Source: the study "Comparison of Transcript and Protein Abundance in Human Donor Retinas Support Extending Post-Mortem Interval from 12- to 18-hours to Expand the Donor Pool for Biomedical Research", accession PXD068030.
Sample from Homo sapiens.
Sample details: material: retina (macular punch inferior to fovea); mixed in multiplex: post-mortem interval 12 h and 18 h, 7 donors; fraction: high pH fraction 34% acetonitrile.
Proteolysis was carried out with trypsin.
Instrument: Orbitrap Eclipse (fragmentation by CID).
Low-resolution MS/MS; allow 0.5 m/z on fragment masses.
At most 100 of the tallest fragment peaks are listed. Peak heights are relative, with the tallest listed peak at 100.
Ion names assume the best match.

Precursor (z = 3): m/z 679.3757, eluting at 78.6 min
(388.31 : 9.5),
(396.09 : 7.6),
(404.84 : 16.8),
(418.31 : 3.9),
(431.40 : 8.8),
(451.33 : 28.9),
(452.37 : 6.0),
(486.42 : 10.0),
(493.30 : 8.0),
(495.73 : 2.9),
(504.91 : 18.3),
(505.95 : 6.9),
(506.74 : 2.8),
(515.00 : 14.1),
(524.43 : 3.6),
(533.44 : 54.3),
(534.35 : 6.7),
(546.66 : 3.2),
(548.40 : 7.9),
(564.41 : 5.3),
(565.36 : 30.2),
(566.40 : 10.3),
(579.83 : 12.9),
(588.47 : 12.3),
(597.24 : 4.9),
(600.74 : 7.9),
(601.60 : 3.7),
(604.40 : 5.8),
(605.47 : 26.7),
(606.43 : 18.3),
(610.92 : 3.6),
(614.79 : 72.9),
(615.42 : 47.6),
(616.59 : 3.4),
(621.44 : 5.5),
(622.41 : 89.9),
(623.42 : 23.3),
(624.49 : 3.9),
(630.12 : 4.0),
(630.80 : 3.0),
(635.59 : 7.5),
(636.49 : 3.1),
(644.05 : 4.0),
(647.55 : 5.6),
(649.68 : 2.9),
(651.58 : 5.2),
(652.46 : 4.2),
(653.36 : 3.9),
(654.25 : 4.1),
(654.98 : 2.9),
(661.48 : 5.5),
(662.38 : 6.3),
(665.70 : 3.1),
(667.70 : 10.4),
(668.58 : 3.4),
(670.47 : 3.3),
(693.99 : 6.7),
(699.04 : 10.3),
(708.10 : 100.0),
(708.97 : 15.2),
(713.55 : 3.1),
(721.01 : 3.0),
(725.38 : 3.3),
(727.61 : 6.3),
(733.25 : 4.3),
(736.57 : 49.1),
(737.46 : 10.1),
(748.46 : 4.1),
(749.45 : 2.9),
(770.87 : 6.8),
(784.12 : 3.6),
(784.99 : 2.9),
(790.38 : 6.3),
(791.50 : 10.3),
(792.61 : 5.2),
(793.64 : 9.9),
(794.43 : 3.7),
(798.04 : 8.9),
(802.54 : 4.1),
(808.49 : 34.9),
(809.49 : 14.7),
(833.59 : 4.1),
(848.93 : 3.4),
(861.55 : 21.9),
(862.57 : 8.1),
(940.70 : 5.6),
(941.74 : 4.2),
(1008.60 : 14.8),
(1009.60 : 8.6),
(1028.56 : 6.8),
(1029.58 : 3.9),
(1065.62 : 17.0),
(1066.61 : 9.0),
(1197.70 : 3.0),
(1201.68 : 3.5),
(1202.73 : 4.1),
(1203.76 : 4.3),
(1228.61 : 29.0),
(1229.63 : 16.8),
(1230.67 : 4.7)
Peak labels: 451.33 [y1 +K[+304.2071]]; 565.36 [y2 +N]; 622.41 [y3 +G]; 808.49 [y4 +W]; 404.84 [y4^2]; 486.42 [y5^2 +Y]; 1028.56 [y6 +G]; 515.00 [y6^2]; 588.47 [y7^2 +F]; 493.30 [b2 +[+304.2071]-ST]; 748.46 [b5 +PTG]; 861.55 [b6 +L]; 431.40 [b6^2]; 1008.60 [b7 +F]; 504.91 [b7^2]; 1065.62 [b8 +G]; 533.44 [b8^2]; 1228.61 [b9 +Y]; 614.79 [b9^2]; 708.10 [b10^2 +W]; 736.57 [b11^2 +G]; 793.64 [b12^2 +N]; 548.40 [y2-17]; 604.40 [y3-18]; 791.50 [y4-17]; 699.04 [b10-18^2]; 452.37 [y1 isotope]; 566.40 [y2 isotope]; 623.42 [y3 isotope]; 792.61 [y4-17 isotope]; 809.49 [y4 isotope]; 862.57 [b6 isotope]; 1009.60 [b7 isotope]; 1029.58 [y6 isotope]; 1066.61 [b8 isotope]; 1229.63 [b9 isotope]
Putative IDs: {"[+304.2071]-STPTGLFGYWGNK[+304.2071]": "99%"}
Molecular formula: C83[13C]14H144N18[15N]4O25; Precursor mass error: +1.4 ppm; Share of listed intensity explained: 66%; Bond coverage: 9 of 12; Source protein: Inositol polyphosphate 5-phosphatase K (INPP5K, Q9BT40); Protein positions: 117-129; Order taken from the database: S1-T2, P3-G5